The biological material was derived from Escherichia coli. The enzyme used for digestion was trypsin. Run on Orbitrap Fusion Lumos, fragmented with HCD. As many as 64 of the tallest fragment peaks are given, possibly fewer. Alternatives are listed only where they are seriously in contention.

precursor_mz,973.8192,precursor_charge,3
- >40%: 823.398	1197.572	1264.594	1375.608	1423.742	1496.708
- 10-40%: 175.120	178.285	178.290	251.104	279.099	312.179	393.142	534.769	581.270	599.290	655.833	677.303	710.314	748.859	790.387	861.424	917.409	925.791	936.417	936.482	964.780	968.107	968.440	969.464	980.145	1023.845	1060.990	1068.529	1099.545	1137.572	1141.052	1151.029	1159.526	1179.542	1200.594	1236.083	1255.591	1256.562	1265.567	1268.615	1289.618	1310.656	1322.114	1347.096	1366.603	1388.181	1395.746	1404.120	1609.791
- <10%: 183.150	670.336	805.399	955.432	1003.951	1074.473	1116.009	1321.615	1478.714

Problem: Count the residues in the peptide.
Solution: Residue count: 25.

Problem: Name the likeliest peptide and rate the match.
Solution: {"DRPMAVNGQVEILPMMYLALSYDHR": "very strong, 99%"}

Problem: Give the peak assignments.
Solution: y1 (175.120) | y2 (312.179) | y5 (677.303) | y6 (790.387) | y7 (861.424) | y9 (1137.572) | y10 (1268.615) | y12 (1496.708) | y12++ (748.859) | y13 (1609.791) | y13++ (805.399) | b6 (670.336) | b9 (969.464) | b10 (1068.529) | b10++ (534.769) | b11 (1197.572) | b11++ (599.290) | b12 (1310.656) | b12++ (655.833) | b13 (1423.742) | b8-H2O (823.398) | a13 (1395.746) | internal SY (251.104) | internal YD (279.099)